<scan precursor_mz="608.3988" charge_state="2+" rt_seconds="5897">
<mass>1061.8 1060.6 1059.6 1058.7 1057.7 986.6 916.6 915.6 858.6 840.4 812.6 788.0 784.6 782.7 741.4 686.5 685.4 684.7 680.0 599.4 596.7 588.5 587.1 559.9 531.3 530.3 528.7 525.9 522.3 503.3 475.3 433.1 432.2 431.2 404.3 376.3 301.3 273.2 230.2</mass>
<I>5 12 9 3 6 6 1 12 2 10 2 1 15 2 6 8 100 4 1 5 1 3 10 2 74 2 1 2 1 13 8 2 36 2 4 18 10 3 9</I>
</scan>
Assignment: [TMT6plex]-AMVPLVK[TMT6plex], almost certain, 99%
Calculated monoisotopic mass: 1214.7826 Da
Explained intensity: 80%
Bond coverage: 6 of 6
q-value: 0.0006
Source protein: Ran-binding protein 6 (PAPYR_8082, A0ABQ8UEQ8)
Taxon: Paratrimastix pyriformis
Precursor neutral mass: 1214.783 Da
Annotated peaks: 273.2 is a1; 301.3 is b1; 376.3 is y1; 404.3 is a2; 432.2 is b2; 433.1 is b2+i; 475.3 is y2; 503.3 is a3; 531.3 is b3; 588.5 is y3; 599.4 is p-18^2; 685.4 is y4; 686.5 is y4+i; 741.4 is b5; 784.6 is y5; 840.4 is b6; 915.6 is y6; 916.6 is y6+i

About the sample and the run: Taxon: Paratrimastix pyriformis. Sample conditions: material: cells; tmt channels: differential centrifugation subcellular fractions (LOPIT). Proteolysis was carried out with trypsin. Instrument: Orbitrap Fusion; fragmentation: CID. Fragment m/z values are accurate only to about 0.5.